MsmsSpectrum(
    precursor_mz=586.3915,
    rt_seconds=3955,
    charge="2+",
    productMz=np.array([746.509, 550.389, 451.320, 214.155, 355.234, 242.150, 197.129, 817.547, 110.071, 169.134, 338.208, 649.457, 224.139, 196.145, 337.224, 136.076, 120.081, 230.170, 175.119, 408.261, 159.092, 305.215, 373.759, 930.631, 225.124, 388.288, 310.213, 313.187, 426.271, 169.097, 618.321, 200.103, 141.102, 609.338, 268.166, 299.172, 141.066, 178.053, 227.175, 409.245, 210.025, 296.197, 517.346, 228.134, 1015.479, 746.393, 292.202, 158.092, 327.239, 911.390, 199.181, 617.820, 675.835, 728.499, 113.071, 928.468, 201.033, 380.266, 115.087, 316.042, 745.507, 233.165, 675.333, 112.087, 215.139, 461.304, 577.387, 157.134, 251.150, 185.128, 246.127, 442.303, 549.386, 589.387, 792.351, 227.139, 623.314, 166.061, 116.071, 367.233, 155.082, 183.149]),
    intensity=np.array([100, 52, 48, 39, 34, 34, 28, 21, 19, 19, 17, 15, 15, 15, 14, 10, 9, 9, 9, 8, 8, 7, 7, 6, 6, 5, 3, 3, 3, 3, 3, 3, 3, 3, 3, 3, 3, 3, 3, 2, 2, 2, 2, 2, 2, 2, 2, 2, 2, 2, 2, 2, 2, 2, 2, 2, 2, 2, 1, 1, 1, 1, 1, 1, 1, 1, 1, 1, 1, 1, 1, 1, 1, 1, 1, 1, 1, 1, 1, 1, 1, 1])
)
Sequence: QLLAPVVK[TMTpro] (about even) or QILAPVVK[TMTpro] (about even)
Mass alone cannot separate the I and L versions.
Peak assignments (best match): int(AP-CO) = 141.102, int(LA-CO) = 157.134, int(AP) = 169.097, int(PV-CO) = 169.134, int(LA) = 185.128, int(PV) = 197.129, int(LL-CO) = 199.181, a2 = 214.155, b2-H2O = 224.139, b2-NH3 = 225.124, int(LL) = 227.175, b2 = 242.150, int(APV) = 268.166, int(PVV) = 296.197, cleaved tag = 305.215, a3 = 327.239, b3-H2O = 337.224, b3-NH3 = 338.208, b3 = 355.234, int(APVV) = 367.233, y4++ = 373.759, b4-H2O = 408.261, b4-NH3 = 409.245, b4 = 426.271, y1 = 451.320, y2 = 550.389, precursor-H2O++ = 577.387, y3 = 649.457, y4-H2O = 728.499, y4 = 746.509, y5 = 817.547, y6 = 930.631

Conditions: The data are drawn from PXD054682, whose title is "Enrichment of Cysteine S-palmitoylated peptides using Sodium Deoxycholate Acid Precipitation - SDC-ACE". Species in the dataset: Acyrthosiphon pisum and Mus musculus. The study introduces SDC-ACE, an enrichment method for S-palmitoylated peptides based on their co-precipitation with sodium deoxycholate under acidic conditions. It is applied to mouse brain, to six mouse tissues compared by TMTpro labelling, and to brains of diabetic db/db mice versus wild type. Digestion protease: trypsin. Fragmentation used: HCD.